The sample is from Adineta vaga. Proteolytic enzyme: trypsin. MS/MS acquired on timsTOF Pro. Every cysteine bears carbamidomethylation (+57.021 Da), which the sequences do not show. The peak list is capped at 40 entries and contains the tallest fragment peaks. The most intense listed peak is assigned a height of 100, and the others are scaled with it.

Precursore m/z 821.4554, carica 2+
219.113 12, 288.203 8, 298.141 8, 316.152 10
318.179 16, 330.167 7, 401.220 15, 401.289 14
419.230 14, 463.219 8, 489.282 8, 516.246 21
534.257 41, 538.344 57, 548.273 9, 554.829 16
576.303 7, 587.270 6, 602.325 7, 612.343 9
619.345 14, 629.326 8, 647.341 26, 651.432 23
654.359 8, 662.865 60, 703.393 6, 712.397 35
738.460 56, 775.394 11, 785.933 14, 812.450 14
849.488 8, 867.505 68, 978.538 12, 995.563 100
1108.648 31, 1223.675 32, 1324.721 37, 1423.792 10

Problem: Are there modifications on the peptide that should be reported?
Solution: No reportable modification.

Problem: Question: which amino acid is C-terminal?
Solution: R (arginine).

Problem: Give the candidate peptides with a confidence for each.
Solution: {"AFVTDIQESIHILR": "99%"}

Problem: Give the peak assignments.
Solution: 219.113 b_2 | 288.203 y_2 | 298.141 internal VTD-H2O | 316.152 internal VTD | 318.179 b_3 | 330.167 internal TDI | 401.220 b_4-H2O | 401.289 y_3 | 419.230 b_4 | 463.219 internal FVTD | 489.282 y_8-H2O 2+ | 516.246 b_5-H2O | 534.257 b_5 | 538.344 y_4 | 554.829 y_9 2+ | 612.343 y_10 2+ | 619.345 a_6 | 629.326 b_6-H2O | 647.341 b_6 | 651.432 y_5 | 662.865 y_11 2+ | 703.393 y_12-H2O 2+ | 712.397 y_12 2+ | 738.460 y_6 | 775.394 b_7 | 785.933 y_13 2+ | 812.450 prec-H2O 2+ | 849.488 y_7-H2O | 867.505 y_7 | 978.538 y_8-NH3 | 995.563 y_8 | 1108.648 y_9 | 1223.675 y_10 | 1324.721 y_11 | 1423.792 y_12

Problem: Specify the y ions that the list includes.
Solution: y2, y3, y4, y5, y6, y7, y8, y9, y10, y11, y12 and y13.

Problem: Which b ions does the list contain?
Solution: b2, b3, b4, b5, b6 and b7.

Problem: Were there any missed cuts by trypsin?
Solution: None.

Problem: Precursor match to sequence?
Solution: Calculated m/z: 821.4516; error: +4.7 ppm.